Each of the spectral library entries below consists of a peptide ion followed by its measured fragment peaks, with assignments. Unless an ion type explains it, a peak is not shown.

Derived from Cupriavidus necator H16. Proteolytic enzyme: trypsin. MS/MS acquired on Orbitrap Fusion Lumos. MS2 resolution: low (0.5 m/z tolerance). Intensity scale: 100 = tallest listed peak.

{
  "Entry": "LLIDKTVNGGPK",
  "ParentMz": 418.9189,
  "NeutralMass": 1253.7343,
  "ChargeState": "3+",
  "ms2": {"129.05": [32, "y1-H2O+"], "199.10": [62, "a2+"], "209.06": [11, "b2-H2O+"], "226.05": [12, "y2-H2O+"], "244.07": [26, "y2+"], "301.03": [11, "y3+"], "336.84": [8, "y7++"], "341.04": [7, "y4-NH3+"], "342.96": [12, "b6++"], "358.29": [7, "y4+"], "400.77": [100, "y8++"], "458.20": [11, "y9++"], "472.22": [12, "y5+"], "514.69": [15, "y10++"], "571.21": [28, "y6+ or y11++"], "672.31": [49, "y7+"], "673.33": [17, "y7+ iso1"], "800.41": [17, "y8+"], "915.37": [19, "y9+"], "916.31": [10, "y9+ iso1"]}
}
Assignment confidence: near certain